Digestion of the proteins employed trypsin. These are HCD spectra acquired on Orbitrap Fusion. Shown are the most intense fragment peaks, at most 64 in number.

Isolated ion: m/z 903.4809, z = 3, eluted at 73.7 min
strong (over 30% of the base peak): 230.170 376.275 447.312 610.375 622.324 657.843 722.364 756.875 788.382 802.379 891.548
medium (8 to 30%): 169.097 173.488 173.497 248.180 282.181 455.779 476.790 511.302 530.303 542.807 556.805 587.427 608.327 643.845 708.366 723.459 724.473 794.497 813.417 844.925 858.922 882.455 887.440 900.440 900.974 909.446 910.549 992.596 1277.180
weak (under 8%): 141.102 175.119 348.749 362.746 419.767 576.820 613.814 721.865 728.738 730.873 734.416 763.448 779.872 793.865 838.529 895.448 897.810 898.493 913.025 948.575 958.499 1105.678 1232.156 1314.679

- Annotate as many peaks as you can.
  891.55 = y6+, 722.36 = b8++, 610.38 = y3+, 802.38 = b9++, 230.17 = intact tag, 447.31 = y2+, 657.84 = b7++, 376.28 = y1+, 622.32 = b6++, 723.46 = y4+, 556.81 = b5++, 900.44 = b11-H2O++, 169.10 = int. PA, 992.60 = y7+, 794.50 = y5+, 587.43 = b1+, 476.79 = b4++, 282.18 = int. PAI, 858.92 = b10++, 909.45 = b11++, 419.77 = b3++, 897.81 = parent-NH3+++, 1105.68 = y8+, 362.75 = b2++, 141.10 = int. PA-CO, 1314.68 = b7+, 838.53 = b3+, 793.87 = b9-NH3++, 613.81 = b6-NH3++

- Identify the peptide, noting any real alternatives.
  {"[TMT6plex]-K[TMT6plex]HNNC[Carbamidomethyl]MAEC[Carbamidomethyl]LTPAIYAK[TMT6plex]": "99%"}

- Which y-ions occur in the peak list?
  y1, y2, y3, y4, y5, y6, y7 and y8.

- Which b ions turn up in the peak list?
  b1, b2, b3, b4, b5, b6, b7, b8, b9, b10 and b11.

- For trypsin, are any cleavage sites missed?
  1, after K1.

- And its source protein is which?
  Creatine kinase S-type, mitochondrial (CKMT2, A0A8D0TDG9), residues 135 to 151 (not unique: other genes encoding it, 1).